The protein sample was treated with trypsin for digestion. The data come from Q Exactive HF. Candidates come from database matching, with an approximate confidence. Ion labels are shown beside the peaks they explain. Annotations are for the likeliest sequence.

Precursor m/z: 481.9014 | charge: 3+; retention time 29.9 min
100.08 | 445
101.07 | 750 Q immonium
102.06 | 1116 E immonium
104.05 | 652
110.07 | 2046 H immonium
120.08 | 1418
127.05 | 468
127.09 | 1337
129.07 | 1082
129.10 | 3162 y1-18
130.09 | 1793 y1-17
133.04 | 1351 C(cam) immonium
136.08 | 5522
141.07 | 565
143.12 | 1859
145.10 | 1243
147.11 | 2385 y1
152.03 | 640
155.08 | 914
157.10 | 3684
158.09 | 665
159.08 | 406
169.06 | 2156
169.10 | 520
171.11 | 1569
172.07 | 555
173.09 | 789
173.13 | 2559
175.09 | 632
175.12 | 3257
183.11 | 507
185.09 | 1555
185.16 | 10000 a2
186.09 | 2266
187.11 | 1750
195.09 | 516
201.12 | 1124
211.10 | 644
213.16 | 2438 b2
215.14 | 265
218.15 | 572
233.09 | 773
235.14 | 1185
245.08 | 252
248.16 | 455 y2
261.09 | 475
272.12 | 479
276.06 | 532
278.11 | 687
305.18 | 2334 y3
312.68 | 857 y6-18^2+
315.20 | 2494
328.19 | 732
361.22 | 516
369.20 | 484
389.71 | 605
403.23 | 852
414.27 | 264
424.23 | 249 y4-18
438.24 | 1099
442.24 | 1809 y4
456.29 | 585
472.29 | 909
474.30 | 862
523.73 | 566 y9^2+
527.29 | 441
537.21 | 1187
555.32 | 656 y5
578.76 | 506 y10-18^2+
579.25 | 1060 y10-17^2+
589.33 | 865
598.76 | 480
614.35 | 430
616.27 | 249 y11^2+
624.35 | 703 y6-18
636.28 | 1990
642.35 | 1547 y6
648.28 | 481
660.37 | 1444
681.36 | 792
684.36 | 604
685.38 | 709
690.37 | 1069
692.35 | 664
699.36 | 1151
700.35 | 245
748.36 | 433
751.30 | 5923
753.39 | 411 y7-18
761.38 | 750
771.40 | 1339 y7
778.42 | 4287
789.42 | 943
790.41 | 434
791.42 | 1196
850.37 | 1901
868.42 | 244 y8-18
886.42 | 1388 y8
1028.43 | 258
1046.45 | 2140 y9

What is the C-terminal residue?
Lysine [K].

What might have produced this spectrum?
IVGQC[Carbamidomethyl]DESLHGTK (confidence 0.99)

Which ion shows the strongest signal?
What appears at m/z 185.16 is a2, namely the first 2 residues (IV), charge 1+, minus CO.

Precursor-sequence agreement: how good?
Against the calculated m/z of 481.9014, the error is 0.0 ppm.